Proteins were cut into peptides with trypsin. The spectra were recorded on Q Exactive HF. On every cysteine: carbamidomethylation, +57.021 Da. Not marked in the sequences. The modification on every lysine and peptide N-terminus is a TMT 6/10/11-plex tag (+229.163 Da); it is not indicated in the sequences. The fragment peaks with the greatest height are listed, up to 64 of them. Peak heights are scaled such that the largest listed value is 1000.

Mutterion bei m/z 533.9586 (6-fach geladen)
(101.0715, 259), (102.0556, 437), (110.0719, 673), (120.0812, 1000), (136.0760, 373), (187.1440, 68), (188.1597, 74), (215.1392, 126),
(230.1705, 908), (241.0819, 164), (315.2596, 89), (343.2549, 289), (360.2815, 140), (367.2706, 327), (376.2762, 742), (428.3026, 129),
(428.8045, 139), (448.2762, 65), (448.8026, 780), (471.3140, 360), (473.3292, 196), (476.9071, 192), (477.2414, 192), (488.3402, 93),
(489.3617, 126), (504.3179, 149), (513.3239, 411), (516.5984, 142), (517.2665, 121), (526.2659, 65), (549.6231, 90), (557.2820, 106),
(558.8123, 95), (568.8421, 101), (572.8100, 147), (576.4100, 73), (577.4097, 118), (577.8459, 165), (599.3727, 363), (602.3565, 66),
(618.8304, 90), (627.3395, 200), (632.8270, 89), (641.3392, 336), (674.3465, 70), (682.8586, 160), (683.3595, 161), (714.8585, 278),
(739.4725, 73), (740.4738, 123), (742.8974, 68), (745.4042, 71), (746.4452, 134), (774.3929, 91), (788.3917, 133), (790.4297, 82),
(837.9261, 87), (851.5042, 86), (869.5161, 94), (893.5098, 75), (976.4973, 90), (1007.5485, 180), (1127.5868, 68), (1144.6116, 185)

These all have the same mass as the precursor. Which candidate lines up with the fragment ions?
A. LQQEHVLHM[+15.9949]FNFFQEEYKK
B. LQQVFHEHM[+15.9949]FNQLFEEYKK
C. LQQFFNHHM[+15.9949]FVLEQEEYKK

C

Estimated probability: 99%
Annotated peaks: 101.07: Q immonium | 102.06: E immonium | 110.07: H immonium | 120.08: F immonium | 136.08: Y immonium | 230.17: cleaved tag | 315.26: a1+ | 343.25: b1+ | 367.27: y2++ | 376.28: y1+ | 448.80: y3++ | 471.31: b2+ | 476.91: b9+++ | 477.24: b9+++ isotope | 504.32: y4-H2O++ | 513.32: y4++ | 568.84: y5-H2O++ | 572.81: b7++ | 577.85: y5++ | 599.37: b3+ | 632.83: b8-NH3++ | 641.34: b8++ | 714.86: b9++ | 746.45: b4+ | 788.39: b10++ | 837.93: b11++ | 893.51: b5+ | 1007.55: b6+ | 1127.59: b7-NH3+ | 1144.61: b7+